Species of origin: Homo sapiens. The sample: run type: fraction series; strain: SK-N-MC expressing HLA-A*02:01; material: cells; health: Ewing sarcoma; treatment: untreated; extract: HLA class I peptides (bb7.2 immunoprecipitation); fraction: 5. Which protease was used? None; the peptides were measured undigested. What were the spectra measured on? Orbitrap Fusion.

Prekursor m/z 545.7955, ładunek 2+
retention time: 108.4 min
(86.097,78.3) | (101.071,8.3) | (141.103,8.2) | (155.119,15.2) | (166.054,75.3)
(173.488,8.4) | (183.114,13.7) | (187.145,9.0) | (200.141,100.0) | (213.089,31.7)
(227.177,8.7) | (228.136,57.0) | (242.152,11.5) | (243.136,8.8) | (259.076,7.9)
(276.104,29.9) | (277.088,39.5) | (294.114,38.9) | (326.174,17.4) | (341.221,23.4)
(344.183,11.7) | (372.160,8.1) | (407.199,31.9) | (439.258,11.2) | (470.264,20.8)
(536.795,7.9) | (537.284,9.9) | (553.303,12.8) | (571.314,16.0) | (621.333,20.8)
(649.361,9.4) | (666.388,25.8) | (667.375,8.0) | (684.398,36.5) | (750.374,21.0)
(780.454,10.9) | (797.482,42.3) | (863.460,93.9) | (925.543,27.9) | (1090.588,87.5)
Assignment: NILETLLQM[+15.9949]
Match confidence: 99%
Mods: oxidation on M9; Chemical formula: C47H83N11O16S; Bonds covered: 7 of 8; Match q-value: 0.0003; Source protein: Small ribosomal subunit protein mS35 (MRPS35, P82673); Taxon: Homo sapiens; Measured neutral mass: 1089.576 Da
Peak identities: 200.141 [a2], 863.460 [y7], 1090.588 [prec], 86.097 [imm(L/I)], 166.054 [y1], 228.136 [b2], 797.482 [b7], 277.088 [y2-NH3], 294.114 [y2], 684.398 [b6], 407.199 [y3], 276.104 [y2-H2O], 925.543 [b8], 666.388 [b6-H2O], 341.221 [b3], 750.374 [y6], 470.264 [b4], 621.333 [y5], 326.174 [int(LET-H2O)], 571.314 [b5], 553.303 [b5-H2O], 344.183 [int(LET)], 242.152 [int(LQ)], 780.454 [b7-NH3], 537.284 [prec-NH3++], 243.136 [int(LE)], 227.177 [int(IL)], 101.071 [imm(Q)], 667.375 [b6-NH3], 536.795 [prec-H2O++]